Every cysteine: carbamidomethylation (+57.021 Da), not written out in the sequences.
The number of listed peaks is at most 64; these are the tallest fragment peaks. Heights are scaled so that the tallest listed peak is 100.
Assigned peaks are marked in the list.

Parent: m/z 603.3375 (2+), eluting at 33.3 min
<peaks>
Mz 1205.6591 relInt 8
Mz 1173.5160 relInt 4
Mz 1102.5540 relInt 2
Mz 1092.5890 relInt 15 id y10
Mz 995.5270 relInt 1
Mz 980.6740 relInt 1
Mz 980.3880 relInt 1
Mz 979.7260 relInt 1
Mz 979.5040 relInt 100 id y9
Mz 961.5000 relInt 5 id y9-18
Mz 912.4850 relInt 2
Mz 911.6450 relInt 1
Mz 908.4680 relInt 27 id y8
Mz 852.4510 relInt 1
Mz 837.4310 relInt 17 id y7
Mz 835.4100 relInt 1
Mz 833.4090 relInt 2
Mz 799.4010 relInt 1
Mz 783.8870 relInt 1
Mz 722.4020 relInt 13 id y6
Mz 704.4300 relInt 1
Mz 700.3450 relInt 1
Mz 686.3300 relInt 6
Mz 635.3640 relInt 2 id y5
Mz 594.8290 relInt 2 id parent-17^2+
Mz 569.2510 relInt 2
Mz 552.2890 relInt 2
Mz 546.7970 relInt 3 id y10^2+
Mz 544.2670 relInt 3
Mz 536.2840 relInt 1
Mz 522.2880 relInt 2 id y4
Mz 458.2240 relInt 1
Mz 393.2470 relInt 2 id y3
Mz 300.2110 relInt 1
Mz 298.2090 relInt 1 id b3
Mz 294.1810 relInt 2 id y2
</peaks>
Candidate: ILAADSLEVFK (0.99)
Mods: none
Cleavages seen: 9 of 10
Protein match: Eukaryotic translation initiation factor 3 subunit I (TIF34, A0A9W4UWF8)
Precursor neutral mass: 1204.660 Da

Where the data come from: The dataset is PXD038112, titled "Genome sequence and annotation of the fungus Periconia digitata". Sample origin: Periconia digitata. Conditions of this sample: strain: Y3 (CNCM I-4278); material: mycelium. Peptides were generated by digestion with trypsin. Acquired on timsTOF Pro.